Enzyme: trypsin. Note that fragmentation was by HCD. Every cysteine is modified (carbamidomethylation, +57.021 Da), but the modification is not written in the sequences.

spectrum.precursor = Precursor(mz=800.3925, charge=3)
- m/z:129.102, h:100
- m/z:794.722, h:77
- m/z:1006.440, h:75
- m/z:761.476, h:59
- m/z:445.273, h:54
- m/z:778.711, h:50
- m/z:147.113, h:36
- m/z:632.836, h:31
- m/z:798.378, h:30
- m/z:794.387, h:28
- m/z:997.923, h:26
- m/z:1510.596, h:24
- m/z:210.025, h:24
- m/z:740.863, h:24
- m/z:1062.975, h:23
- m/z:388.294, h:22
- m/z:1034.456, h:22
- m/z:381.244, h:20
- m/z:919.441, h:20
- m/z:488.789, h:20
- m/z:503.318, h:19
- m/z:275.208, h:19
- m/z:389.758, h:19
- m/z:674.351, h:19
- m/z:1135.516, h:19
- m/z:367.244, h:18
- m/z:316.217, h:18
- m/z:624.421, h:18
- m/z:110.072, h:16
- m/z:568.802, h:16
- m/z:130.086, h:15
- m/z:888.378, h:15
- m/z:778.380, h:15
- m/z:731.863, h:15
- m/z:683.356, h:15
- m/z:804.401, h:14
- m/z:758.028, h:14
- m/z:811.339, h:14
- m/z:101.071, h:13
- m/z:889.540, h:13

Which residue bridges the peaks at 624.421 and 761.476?
A difference of 137.055 is observed; it matches histidine (H), residue mass 137.059.

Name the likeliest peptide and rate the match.
1. ILRQLHQSCQTDDGEDDLKK	0.99

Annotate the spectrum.
101.07 Imm-Q; 110.07 Imm-H; 129.10 y1-H2O; 130.09 y1-NH3; 147.11 y1; 275.21 y2; 381.24 b6²⁺; 388.29 y3; 445.27 b7²⁺; 488.79 b8²⁺; 503.32 y4; 568.80 b9²⁺; 624.42 b5; 632.84 b10²⁺; 674.35 b11-H2O²⁺; 683.36 b11²⁺; 731.86 b12-H2O²⁺; 740.86 b12²⁺; 761.48 b6; 794.39 precursor-H2O³⁺; 794.72 precursor-NH3³⁺; 798.38 b13²⁺; 804.40 y7; 811.34 y14-NH3²⁺; 888.38 y15²⁺; 889.54 b7; 919.44 y8; 997.92 b17-NH3²⁺; 1006.44 b17²⁺; 1034.46 y9; 1062.98 b18²⁺; 1135.52 y10

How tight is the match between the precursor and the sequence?
m/z (calc) = 800.3922; error = +0.4 ppm.